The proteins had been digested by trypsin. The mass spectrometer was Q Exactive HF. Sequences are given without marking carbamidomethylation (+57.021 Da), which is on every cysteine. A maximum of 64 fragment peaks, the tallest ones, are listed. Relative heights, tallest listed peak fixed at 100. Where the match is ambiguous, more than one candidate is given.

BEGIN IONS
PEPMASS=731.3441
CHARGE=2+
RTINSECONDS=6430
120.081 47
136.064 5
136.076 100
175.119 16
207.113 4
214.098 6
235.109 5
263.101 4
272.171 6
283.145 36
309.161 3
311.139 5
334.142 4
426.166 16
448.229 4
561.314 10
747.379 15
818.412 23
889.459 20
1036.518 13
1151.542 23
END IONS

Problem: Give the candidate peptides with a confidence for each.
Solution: YFDFAAGELSWR
Probability correct: 99%

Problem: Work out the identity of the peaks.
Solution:
| m/z | ion |
|---|---|
| 136.08 | Y immonium |
| 120.08 | F immonium |
| 283.15 | a2 |
| 1151.54 | y10 |
| 818.41 | y7 |
| 889.46 | y8 |
| 175.12 | y1 |
| 426.17 | b3 |
| 747.38 | y6 |
| 1036.52 | y9 |
| 561.31 | y4 |
| 235.11 | internal-FD-CO |
| 311.14 | b2 |
| 334.14 | internal-DFA |
| 448.23 | y3 |
| 263.10 | internal-FD |

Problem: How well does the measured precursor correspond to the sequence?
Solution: Theory gives m/z 731.3435; the error is then +0.8 ppm.